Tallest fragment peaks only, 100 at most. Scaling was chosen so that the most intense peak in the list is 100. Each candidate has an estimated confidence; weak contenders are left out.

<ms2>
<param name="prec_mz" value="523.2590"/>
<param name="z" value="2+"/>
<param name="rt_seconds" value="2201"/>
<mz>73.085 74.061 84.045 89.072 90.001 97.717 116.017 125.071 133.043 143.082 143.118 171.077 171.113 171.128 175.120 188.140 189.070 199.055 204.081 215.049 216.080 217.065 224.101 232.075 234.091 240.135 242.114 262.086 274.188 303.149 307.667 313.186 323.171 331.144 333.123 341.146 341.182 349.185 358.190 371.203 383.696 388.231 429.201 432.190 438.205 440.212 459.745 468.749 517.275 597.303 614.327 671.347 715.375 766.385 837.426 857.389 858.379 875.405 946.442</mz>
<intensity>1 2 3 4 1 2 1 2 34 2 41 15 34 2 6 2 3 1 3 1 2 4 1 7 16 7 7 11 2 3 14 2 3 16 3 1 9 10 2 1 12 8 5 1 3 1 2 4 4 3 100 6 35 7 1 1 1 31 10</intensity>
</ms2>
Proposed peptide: VAC(cam)TPENVR
Probability correct: 0.99
Runners-up: nothing close
Molecular formula: C42H72N14O15S
Calculated monoisotopic mass: 1044.5022 Da
Error: +1.2 ppm
Intensity explained: 80%
Interpreted peaks:
ion	m/z
y1	175.12
y2	274.19
y3	388.23
y4	517.28
y5	614.33
y5 2+	307.67
y6	715.38
y6 2+	358.19
y7	875.41
y7 2+	438.21
y8	946.44
b2	171.11
b3	331.14
b4	432.19
y3-NH3	371.20
y5-NH3	597.30
y6-H2O 2+	349.19
y7-H2O	857.39
y7-NH3	858.38
y7-H2O 2+	429.20
a2	143.12
a3	303.15
internal AC(cam)-CO	204.08
internal AC(cam)	232.08
internal C(cam)T-CO	234.09
internal C(cam)T	262.09
internal AC(cam)T	333.12
internal PEN	341.15
internal PENV	440.21
T immonium	74.06
E-H2O immonium	84.05
C(cam) immonium	133.04

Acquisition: The sample was obtained from Staphylococcus aureus. Sample conditions: material: cytoplasmic proteins; method: label-free nanoLC-MS/MS. Digestion protease: trypsin.